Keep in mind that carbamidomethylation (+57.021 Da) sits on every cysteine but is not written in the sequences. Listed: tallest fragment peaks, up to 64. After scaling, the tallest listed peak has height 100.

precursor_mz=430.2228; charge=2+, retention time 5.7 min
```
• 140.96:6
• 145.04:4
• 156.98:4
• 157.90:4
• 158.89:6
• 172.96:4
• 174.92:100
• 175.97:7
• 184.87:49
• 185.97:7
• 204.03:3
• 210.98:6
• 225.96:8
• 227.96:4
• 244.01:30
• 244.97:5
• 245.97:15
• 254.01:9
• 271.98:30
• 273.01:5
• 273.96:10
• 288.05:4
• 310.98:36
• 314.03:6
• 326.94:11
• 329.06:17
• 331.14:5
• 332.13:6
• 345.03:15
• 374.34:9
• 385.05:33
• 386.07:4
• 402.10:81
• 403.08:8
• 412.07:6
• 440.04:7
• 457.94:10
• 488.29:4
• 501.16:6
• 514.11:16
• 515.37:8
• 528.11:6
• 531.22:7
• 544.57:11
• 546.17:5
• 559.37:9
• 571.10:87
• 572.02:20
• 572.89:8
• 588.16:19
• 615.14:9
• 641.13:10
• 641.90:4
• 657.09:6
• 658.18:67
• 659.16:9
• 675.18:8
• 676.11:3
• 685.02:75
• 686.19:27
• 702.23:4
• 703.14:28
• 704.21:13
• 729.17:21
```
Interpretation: [+42.0106]-AASGEARR
Estimated probability: 99%
Elemental formula: C33H58N14O13 | Explained intensity: 53% | Backbone bonds with an ion: 6 of 7 | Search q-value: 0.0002 | From protein: Dihydropteridine reductase (Qdpr, Q8BVI4) | Organism: Mus musculus
Peak labels:
```
• 140.96:6 "none"
• 145.04:4 "none"
• 156.98:4 "none"
• 157.90:4 "none"
• 158.89:6 "none"
• 172.96:4 "none"
• 174.92:100 "y1"
• 175.97:7 "none"
• 184.87:49 "b2"
• 185.97:7 "none"
• 204.03:3 "none"
• 210.98:6 "none"
• 225.96:8 "none"
• 227.96:4 "none"
• 244.01:30 "a3"
• 244.97:5 "none"
• 245.97:15 "none"
• 254.01:9 "b3-H2O"
• 271.98:30 "b3"
• 273.01:5 "none"
• 273.96:10 "none"
• 288.05:4 "none"
• 310.98:36 "b4-H2O"
• 314.03:6 "y2-NH3"
• 326.94:11 "none"
• 329.06:17 "b4"
• 331.14:5 "y2"
• 332.13:6 "none"
• 345.03:15 "none"
• 374.34:9 "none"
• 385.05:33 "none"
• 386.07:4 "none"
• 402.10:81 "y3"
• 403.08:8 "y3 13C"
• 412.07:6 "none"
• 440.04:7 "b5-H2O"
• 457.94:10 "b5"
• 488.29:4 "none"
• 501.16:6 "none"
• 514.11:16 "y4-NH3"
• 515.37:8 "none"
• 528.11:6 "none"
• 531.22:7 "y4"
• 544.57:11 "none"
• 546.17:5 "none"
• 559.37:9 "none"
• 571.10:87 "none"
• 572.02:20 "none"
• 572.89:8 "none"
• 588.16:19 "y5"
• 615.14:9 "none"
• 641.13:10 "none"
• 641.90:4 "none"
• 657.09:6 "none"
• 658.18:67 "none"
• 659.16:9 "none"
• 675.18:8 "y6"
• 676.11:3 "y6 13C"
• 685.02:75 "b7"
• 686.19:27 "b7 13C"
• 702.23:4 "none"
• 703.14:28 "none"
• 704.21:13 "none"
• 729.17:21 "y7-NH3"
```

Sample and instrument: The sample originates from Mus musculus. The digestion used trypsin. The measurements were made on LTQ Orbitrap Velos. MS2 resolution: low (0.5 m/z tolerance).